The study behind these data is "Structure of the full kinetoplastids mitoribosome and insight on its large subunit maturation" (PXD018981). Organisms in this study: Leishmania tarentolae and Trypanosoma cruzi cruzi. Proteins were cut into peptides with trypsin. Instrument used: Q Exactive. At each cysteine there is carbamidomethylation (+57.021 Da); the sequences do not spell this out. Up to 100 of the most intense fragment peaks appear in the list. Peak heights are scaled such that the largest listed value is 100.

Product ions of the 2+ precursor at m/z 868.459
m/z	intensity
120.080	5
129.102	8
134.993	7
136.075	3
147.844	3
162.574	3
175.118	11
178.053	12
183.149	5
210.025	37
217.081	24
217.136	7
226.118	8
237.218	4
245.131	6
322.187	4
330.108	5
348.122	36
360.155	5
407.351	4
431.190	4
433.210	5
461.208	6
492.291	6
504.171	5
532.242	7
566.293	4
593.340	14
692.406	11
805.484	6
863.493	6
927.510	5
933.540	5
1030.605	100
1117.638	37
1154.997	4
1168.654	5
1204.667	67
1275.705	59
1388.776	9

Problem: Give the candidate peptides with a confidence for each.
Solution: TDMLASSPQLVTAVFR (confidence 0.99)

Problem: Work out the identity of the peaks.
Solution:
mz,ion
175.118,y1
322.187,y2
492.291,y4
593.340,y5
692.406,y6
805.484,y7
933.540,y8
1030.605,y9
1117.638,y10
1204.667,y11
1275.705,y12
1388.776,y13
217.081,b2
348.122,b3
461.208,b4
532.242,b5
330.108,b3-H2O
433.210,a4
217.136,internal-ML-CO
226.118,internal-PQ
245.131,internal-ML
360.155,internal-DML
120.080,Imm-F

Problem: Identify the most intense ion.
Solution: mz=1030.605; ion=y9; description=the last 9 residues (PQLVTAVFR), charge 1+

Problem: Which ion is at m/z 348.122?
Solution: mz=348.122; ion=b3; description=the first 3 residues (TDM), charge 1+

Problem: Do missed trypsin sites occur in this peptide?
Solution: No missed cleavages.

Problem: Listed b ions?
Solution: b2, b3, b4 and b5.